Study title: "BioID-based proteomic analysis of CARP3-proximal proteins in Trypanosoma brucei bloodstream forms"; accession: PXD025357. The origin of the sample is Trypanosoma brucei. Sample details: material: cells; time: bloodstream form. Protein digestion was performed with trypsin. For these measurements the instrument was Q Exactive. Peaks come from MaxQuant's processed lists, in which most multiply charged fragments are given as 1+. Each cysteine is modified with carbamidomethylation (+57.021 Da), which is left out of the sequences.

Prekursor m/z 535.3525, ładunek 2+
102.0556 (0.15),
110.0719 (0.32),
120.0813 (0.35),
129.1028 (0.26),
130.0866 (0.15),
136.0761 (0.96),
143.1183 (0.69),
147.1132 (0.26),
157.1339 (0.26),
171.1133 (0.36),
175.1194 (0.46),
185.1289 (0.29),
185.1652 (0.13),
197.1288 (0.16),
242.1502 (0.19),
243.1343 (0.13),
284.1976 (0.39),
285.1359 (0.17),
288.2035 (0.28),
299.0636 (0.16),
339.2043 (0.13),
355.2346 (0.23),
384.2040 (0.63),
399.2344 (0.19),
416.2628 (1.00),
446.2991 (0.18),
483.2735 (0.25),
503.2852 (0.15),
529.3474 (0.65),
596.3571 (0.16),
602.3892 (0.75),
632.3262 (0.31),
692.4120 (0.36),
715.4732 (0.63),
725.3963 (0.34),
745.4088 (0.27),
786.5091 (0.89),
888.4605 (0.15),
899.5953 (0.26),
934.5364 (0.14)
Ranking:
#1 GIIALGVSLVK [0.99]
Elemental formula: C50H92N12O13
Monoisotopic mass: 1068.6907 Da
Error: -0.2 ppm
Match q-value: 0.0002
Source protein: Leucine-rich repeat protein (LRRP) (TB927.1.4180, Q4GYG0)
Protein positions: 470-480
Measured neutral mass: 1068.690 Da
Residues the ladder does not order: G1-I2, G6-V7, S8-V10
Peak annotations: y1-H2O 129.1028 | y1-NH3 130.0866 | a2 143.1183 | y1 147.1132 | b2 171.1133 | internal-ALG 242.1502 | b3 284.1976 | b4 355.2346 | y4 446.2991 | y6 602.3892 | y7 715.4732 | y8 786.5091 | y9 899.5953